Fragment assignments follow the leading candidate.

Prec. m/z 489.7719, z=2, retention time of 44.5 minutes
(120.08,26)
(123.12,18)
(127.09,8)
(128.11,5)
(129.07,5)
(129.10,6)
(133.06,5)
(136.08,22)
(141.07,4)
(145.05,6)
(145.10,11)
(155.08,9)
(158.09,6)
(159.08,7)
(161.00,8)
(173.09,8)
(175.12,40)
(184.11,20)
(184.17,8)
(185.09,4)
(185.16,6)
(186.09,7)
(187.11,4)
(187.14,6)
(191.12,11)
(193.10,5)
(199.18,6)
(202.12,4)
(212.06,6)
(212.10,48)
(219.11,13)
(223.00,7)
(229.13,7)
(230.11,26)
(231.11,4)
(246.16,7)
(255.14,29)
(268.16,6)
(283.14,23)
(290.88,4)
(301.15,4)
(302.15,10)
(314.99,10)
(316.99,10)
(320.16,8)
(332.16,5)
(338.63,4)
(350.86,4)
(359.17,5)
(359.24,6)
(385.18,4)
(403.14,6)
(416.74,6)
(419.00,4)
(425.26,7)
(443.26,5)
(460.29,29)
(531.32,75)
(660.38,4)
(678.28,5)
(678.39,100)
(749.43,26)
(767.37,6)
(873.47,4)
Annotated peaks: 120.08 is immonium F, 129.07 is b2, 141.07 is internal GT-H2O, 145.10 is internal TA-CO, 155.08 is internal TA-H2O, 158.09 is y1-NH3, 159.08 is internal GT, 173.09 is internal TA, 175.12 is y1, 191.12 is internal AF-CO, 202.12 is a3, 212.10 is b3-H2O, 219.11 is internal AF, 229.13 is y2-NH3, 230.11 is b3, 246.16 is y2, 283.14 is b4-H2O, 301.15 is b4, 302.15 is internal TAF-H2O, 320.16 is internal TAF, 359.24 is y3, 416.74 is y8-H2O++, 443.26 is y4-NH3, 460.29 is y4, 531.32 is y5, 660.38 is y6-H2O, 678.39 is y6, 749.43 is y7
Peptide call: AGTAFATIAR (prob. 99%)
Calculated monoisotopic mass: 977.5294 Da
Error: -0.2 ppm
Cleavages seen: 8 of 9
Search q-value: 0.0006
Observed mass: 977.529 Da
Stretches of unproven order: A1-G2

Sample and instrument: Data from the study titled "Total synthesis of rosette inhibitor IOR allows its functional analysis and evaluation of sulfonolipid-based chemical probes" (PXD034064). For digestion, trypsin was used.